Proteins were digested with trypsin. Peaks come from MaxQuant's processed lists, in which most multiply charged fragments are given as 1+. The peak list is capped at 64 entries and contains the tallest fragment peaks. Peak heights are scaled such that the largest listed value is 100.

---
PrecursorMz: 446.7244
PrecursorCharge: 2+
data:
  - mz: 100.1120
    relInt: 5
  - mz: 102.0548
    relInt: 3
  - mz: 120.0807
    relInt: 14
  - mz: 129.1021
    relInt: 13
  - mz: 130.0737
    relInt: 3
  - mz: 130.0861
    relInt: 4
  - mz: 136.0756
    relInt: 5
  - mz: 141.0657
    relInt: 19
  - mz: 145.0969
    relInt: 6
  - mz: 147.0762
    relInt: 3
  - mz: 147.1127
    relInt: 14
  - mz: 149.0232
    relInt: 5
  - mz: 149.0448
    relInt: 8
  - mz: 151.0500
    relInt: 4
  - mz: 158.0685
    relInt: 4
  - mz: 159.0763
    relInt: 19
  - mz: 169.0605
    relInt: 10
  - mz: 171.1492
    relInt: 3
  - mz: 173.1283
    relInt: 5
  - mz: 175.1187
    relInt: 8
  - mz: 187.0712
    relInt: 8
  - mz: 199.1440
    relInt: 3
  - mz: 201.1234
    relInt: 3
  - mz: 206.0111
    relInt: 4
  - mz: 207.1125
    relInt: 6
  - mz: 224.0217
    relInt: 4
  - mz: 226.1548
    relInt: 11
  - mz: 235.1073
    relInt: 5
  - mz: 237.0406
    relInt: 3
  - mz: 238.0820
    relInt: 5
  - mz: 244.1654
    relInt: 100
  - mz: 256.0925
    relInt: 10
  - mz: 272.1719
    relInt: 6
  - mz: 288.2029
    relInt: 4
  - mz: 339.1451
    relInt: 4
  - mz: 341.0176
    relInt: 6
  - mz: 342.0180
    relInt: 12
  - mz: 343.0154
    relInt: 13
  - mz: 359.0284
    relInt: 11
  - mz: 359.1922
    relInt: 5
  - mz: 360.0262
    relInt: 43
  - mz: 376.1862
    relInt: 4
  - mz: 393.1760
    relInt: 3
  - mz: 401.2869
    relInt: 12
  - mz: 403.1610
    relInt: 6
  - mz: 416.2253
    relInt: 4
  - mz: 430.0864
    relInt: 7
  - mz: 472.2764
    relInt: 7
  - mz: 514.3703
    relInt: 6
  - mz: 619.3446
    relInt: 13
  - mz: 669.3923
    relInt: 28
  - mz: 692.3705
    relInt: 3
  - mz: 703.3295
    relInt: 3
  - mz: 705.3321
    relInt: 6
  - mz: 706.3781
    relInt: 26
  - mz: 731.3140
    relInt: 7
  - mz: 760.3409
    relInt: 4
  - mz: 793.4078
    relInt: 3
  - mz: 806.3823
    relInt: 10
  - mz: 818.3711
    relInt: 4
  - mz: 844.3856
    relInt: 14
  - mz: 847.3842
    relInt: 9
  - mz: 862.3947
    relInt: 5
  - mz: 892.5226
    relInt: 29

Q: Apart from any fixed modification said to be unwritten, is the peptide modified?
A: Yes, list acetylation on the N-terminus.

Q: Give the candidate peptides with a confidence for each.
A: [Acetyl]-GSSFLDPK 85%

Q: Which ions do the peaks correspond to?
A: immonium F (120.0807), y1-H2O (129.1021), y1-NH3 (130.0861), y1 (147.1127), a2 (159.0763), b2-H2O (169.0605), b2 (187.0712), y2-H2O (226.1548), y2 (244.1654), b3-H2O (256.0925), y3 (359.1922), internal FLD (376.1862), b4-H2O (403.1610), y4 (472.2764), y5 (619.3446), y6 (706.3781), y7 (793.4078)

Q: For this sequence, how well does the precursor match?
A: Expected m/z 446.7242; deviation +0.5 ppm.